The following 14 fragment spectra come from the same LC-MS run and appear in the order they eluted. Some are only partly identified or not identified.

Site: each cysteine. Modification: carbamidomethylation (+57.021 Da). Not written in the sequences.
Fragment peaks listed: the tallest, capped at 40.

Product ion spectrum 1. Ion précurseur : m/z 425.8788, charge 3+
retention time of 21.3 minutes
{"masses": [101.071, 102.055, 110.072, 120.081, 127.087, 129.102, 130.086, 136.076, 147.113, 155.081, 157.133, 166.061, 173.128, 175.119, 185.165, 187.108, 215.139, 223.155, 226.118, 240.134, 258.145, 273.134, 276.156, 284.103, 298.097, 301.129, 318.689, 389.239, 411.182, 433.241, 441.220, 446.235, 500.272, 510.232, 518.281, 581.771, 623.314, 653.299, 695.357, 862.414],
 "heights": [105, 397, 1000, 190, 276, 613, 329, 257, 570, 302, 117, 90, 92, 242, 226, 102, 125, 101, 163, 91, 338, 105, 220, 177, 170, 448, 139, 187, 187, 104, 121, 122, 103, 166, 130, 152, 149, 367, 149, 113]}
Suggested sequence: LYHNETEIEK (confidence 0.99)
Elemental formula: C56H86N14O20 | Mass error: +0.2 ppm | Matched intensity: 49% | Source protein: Structural maintenance of chromosomes protein (SMC1A, A0A671XB76) | Taxon: Sparus aurata | Neutral mass: 1274.615 Da
Peak assignments: 110.072 is imm H, 129.102 is y1-H2O+, 147.113 is y1+, 102.055 is imm E, 258.145 is y2-H2O+, 130.086 is y1-NH3+, 136.076 is imm Y, 276.156 is y2+, 389.239 is y3+, 581.771 is y9++, 518.281 is y4+, 862.414 is y7+, 500.272 is y4-H2O+

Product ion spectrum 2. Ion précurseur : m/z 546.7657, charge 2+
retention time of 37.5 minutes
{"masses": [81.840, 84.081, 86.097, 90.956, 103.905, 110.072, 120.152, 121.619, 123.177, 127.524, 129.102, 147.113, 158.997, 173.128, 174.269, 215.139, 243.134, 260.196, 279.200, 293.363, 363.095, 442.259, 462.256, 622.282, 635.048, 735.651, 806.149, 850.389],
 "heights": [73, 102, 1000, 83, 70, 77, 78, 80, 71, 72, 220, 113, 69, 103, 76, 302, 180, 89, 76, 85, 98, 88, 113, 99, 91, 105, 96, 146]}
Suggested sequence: LEEVCSDLK (confidence 0.99)
Elemental formula: C45H77N11O18S | Mass error: -0.0 ppm | Matched intensity: 64% | Source protein: Ribosome binding protein 1b (LOC115581698, A0A671V3Q8) | Taxon: Sparus aurata | Neutral mass: 1091.517 Da
Peak assignments: 86.097 is imm L/I, 215.139 is a2+, 129.102 is y1-H2O+, 243.134 is b2+, 850.389 is y7+, 147.113 is y1+, 462.256 is y4+, 84.081 is imm K-NH3, 622.282 is y5+, 363.095 is int CSD, 260.196 is y2+

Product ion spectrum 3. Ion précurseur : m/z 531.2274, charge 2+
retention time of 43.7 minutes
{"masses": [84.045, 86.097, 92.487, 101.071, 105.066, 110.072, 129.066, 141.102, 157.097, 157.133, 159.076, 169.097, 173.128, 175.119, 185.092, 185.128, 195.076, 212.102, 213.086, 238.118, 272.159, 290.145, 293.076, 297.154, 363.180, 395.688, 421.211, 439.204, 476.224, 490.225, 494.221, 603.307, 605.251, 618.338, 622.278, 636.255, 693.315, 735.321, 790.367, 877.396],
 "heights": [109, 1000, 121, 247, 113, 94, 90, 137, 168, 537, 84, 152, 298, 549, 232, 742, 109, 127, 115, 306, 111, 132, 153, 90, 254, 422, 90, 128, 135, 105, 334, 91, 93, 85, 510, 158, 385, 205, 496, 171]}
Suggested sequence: NPDVCWDR (confidence 0.90)
Elemental formula: C44H64N14O15S | Mass error: +0.6 ppm | Matched intensity: 15% | Source protein: Cytochrome c oxidase subunit NDUFA4 (NDUFA4, A0A0F6MWY3) | Taxon: Sparus aurata | Neutral mass: 1060.440 Da
Peak assignments: 175.119 is y1+, 735.321 is y5+, 636.255 is y4+, 476.224 is y3+, 290.145 is y2+, 212.102 is b2+, 195.076 is b2-NH3+
Probable second peptide in the scan: LASPAQMGMR, 2+, precursor 531.26. Ions: 185.128 is b2+, 272.159 is b3+, 363.180 is y3+, 494.221 is y4+, 622.278 is y5+, 693.315 is y6+, 790.367 is y7+, 877.396 is y8+

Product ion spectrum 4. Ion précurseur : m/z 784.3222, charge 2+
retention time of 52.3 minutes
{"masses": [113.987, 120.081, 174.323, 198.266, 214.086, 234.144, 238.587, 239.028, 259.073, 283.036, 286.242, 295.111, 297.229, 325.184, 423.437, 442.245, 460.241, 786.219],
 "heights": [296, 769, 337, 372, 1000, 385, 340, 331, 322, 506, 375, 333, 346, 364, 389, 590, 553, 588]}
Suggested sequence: FM[Oxidation]EQQGFGDDYSK (confidence 0.60)
Neutral mass: 1566.630 Da
Peak assignments: 120.081 is imm F, 234.144 is y2+, 295.111 is b2+

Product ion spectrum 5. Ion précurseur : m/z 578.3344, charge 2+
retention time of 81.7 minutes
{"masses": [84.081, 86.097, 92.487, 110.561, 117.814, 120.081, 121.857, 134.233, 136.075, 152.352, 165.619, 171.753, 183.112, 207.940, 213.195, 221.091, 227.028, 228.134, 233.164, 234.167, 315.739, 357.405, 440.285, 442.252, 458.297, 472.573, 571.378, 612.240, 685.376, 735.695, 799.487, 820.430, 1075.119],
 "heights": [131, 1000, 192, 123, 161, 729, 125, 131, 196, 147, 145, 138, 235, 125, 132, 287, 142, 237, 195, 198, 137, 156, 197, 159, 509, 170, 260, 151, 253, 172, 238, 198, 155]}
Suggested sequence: GAVEEVLPTLK (confidence 0.90)
Elemental formula: C52H90N12O17 | Mass error: -0.4 ppm | Matched intensity: 34% | Source protein: long-chain-fatty-acid--CoA ligase (LOC115579707, A0A671XXF9) | Taxon: Sparus aurata | Neutral mass: 1154.654 Da
Peak assignments: 86.097 is imm L/I, 458.297 is y4+, 571.378 is y5+, 799.487 is y7+, 228.134 is b3+, 440.285 is y4-H2O+, 84.081 is imm K-NH3

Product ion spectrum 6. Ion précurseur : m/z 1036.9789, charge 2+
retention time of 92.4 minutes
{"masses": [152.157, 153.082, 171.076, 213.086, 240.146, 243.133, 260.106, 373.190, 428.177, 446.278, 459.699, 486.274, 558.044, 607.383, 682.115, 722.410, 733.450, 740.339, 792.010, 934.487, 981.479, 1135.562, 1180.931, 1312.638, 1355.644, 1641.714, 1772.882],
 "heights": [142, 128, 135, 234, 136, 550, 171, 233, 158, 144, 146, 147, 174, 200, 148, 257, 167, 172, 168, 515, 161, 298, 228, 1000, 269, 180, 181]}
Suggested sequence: IEVSCEGYSNPDDAYILK (confidence 0.90)
Elemental formula: C90H137N21O33S | Mass error: +1.2 ppm | Matched intensity: 32% | Neutral mass: 2071.943 Da
Peak assignments: 243.133 is b2+, 934.487 is y8+, 1135.562 is y10+, 1355.644 is y12+, 722.410 is y6+, 607.383 is y5+

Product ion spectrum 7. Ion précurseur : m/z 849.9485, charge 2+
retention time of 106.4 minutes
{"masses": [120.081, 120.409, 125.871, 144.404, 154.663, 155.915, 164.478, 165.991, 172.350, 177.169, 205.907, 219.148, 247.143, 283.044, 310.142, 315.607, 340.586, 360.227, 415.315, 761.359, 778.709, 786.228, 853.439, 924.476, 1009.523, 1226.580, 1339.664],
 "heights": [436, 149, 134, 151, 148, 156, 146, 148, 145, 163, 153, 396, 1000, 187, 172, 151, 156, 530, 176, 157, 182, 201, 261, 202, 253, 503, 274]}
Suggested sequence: VFLLGCGVSTGYGAAVK (confidence 0.90)
Elemental formula: C77H123N19O22S | Mass error: +0.8 ppm | Matched intensity: 54% | Source protein: Alcohol dehydrogenase 5-like (LOC115569221, A0A671YHK2) | Taxon: Sparus aurata | Neutral mass: 1697.882 Da
Peak assignments: 247.143 is b2+, 360.227 is b3+, 1226.580 is y13+, 120.081 is imm F, 219.148 is a2+, 1339.664 is y14+, 853.439 is y9+, 1009.523 is y11+

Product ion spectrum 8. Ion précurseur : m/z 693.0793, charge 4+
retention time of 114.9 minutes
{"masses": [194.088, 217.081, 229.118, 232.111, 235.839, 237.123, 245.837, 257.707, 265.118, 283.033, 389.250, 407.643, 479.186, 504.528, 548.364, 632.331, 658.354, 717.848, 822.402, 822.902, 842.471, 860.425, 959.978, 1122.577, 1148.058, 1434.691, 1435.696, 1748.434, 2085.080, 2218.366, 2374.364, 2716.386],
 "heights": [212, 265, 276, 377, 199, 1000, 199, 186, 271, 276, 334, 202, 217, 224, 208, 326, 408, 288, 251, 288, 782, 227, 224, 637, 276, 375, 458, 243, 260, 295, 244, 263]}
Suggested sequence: TDCVDIFYLHAPDHENPIQDTLR (confidence 0.90)
Elemental formula: C121H181N33O40S | Mass error: +0.6 ppm | Matched intensity: 32% | Source protein: Aldo-keto reductase family 7, member A3 (aflatoxin aldehyde reductase) (AKR7L, A0A671VY32) | Taxon: Sparus aurata | Neutral mass: 2768.288 Da
Peak assignments: 842.471 is y7+, 1435.696 is y12+ isotope, 1434.691 is y12+, 389.250 is y3+, 632.331 is y5+, 717.848 is y12++, 217.081 is b2+, 959.978 is y16++, 479.186 is int PDHE

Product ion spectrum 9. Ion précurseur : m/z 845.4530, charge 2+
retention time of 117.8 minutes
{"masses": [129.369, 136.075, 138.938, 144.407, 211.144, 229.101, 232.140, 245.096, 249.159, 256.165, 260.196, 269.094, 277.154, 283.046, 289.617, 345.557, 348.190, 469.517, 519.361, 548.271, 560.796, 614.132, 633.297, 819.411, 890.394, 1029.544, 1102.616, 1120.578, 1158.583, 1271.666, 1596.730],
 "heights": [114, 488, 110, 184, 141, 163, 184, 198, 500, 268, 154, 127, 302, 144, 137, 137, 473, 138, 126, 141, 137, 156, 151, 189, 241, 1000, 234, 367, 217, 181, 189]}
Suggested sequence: YLAALEPIVSDEELK (confidence 0.99)
Elemental formula: C77H124N16O26 | Mass error: +2.5 ppm | Matched intensity: 54% | Source protein: Carnitine O-acetyltransferase (CRAT, A0A671UIP2) | Taxon: Sparus aurata | Neutral mass: 1688.891 Da
Peak assignments: 1029.544 is y9+, 249.159 is a2+, 136.075 is imm Y, 348.190 is b3+, 277.154 is b2+, 256.165 is int LAA, 1158.583 is y10+, 819.411 is y7+, 1271.666 is y11+, 260.196 is y2+, 211.144 is int PI

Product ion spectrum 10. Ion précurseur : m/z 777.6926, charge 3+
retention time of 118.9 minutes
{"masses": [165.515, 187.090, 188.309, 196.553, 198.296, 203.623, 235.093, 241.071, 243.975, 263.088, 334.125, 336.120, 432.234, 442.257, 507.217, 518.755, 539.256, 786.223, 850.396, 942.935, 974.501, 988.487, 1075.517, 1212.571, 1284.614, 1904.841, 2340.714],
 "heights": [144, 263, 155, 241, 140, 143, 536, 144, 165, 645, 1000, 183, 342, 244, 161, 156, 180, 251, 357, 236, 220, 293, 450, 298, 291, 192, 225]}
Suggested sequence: MMALWGGETAAHSLAQEDAWR (confidence 0.90)
Elemental formula: C101H151N29O31S2 | Mass error: -0.5 ppm | Matched intensity: 50% | Source protein: Peroxisomal succinyl-coenzyme A thioesterase-like (LOC115586658, A0A671YKR2) | Taxon: Sparus aurata | Neutral mass: 2330.056 Da
Peak assignments: 334.125 is b3+, 263.088 is b2+, 235.093 is a2+, 1075.517 is y9+, 432.234 is y3+, 1212.571 is y10+, 988.487 is y8+, 942.935 is y17++

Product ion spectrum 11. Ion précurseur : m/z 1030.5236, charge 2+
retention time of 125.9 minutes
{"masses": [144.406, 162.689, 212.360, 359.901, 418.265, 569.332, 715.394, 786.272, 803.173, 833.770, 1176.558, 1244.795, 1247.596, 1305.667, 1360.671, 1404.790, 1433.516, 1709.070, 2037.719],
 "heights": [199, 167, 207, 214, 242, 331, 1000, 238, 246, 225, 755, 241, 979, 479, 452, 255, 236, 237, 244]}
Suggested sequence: VLMDAGLIAGGDMTPEAALSK (confidence 0.90)
Elemental formula: C88H150N22O30S2 | Mass error: -0.2 ppm | Matched intensity: 49% | Source protein: asparaginase (ASPG, A0A671UXT4) | Taxon: Sparus aurata | Neutral mass: 2059.033 Da
Peak assignments: 715.394 is y7+, 1247.596 is y13+, 1176.558 is y12+, 1360.671 is y14+, 418.265 is y4+

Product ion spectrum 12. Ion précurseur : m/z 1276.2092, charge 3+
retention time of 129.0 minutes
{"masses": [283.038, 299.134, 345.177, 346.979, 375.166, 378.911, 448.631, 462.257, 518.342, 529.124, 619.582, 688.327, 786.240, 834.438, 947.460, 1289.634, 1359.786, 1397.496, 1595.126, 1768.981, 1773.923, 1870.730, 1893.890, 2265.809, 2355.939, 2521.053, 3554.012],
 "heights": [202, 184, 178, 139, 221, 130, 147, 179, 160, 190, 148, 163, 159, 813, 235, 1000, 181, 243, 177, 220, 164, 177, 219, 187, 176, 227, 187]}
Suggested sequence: DGPMCM[Oxidation]FDNQGGAPNYYPNSFSAPETQPQFVESK (confidence 0.30); alternatively DGPM[Oxidation]CMFDNQGGAPNYYPNSFSAPETQPQFVESK (confidence 0.30)
Neutral mass: 3825.606 Da
Peak assignments (top candidate): 1289.634 is y11+, 834.438 is y7+, 1397.496 is b13+, 375.166 is int PNY, 299.134 is int PNS, 462.257 is y4+, 345.177 is y3-H2O+, 688.327 is int PQFVES

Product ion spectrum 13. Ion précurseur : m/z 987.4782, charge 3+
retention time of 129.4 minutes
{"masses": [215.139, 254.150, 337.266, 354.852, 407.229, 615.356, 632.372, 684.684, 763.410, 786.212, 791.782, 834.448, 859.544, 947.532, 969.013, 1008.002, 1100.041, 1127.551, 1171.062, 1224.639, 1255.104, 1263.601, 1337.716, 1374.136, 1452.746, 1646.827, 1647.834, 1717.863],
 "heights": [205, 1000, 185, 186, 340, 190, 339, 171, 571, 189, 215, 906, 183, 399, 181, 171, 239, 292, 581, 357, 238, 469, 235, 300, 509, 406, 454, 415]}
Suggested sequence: LTGYGQSGSYASAAGHDINYLAMSGLLSR (confidence 0.90)
Elemental formula: C128H198N36O43S | Mass error: -0.2 ppm | Matched intensity: 72% | Source protein: Alpha-methylacyl-CoA racemase (AMACR, A0A671V512) | Taxon: Sparus aurata | Neutral mass: 2959.413 Da
Peak assignments: 254.150 is b3-H2O+, 834.448 is y8+, 1171.062 is y23++, 763.410 is y7+, 1452.746 is y13+, 1263.601 is y25++, 1647.834 is y15+ isotope, 1717.863 is y16+, 1646.827 is y15+, 947.532 is y9+, 1224.639 is y11+, 632.372 is y6+, 1127.551 is y22++, 1337.716 is y12+, 215.139 is b2+

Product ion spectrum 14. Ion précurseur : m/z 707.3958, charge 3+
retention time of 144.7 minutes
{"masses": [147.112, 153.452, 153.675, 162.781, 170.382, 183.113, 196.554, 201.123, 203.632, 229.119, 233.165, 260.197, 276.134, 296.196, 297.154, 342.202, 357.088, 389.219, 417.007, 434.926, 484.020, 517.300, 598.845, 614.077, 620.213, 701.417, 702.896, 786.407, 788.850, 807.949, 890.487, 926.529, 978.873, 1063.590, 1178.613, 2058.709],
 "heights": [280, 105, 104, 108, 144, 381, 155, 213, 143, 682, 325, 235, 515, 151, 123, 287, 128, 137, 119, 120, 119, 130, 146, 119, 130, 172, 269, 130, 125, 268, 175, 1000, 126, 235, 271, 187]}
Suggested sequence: LDLFQVLLDHPQALEQLK (confidence 0.99)
Elemental formula: C98H158N24O28 | Mass error: -1.0 ppm | Matched intensity: 60% | Source protein: D-serine dehydratase (zgc:162816, A0A671YLA9) | Taxon: Sparus aurata | Neutral mass: 2119.166 Da
Peak assignments: 926.529 is y8+, 229.119 is b2+, 276.134 is int FQ, 342.202 is b3+, 147.112 is y1+, 1178.613 is y10+, 702.896 is y12++, 807.949 is y14-NH3++, 1063.590 is y9+, 260.197 is y2+, 201.123 is a2+, 701.417 is y6+, 389.219 is int LFQ, 517.300 is y4+, 297.154 is int PQA

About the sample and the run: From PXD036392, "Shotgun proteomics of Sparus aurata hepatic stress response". This one is from Sparus aurata. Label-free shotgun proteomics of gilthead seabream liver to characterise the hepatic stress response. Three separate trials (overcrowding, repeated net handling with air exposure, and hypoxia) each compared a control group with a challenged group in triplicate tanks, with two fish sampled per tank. Experimental condition: material: liver; trial: net handling; time: 45 days. Digestion enzyme: trypsin. Mass spectrometer: Q Exactive.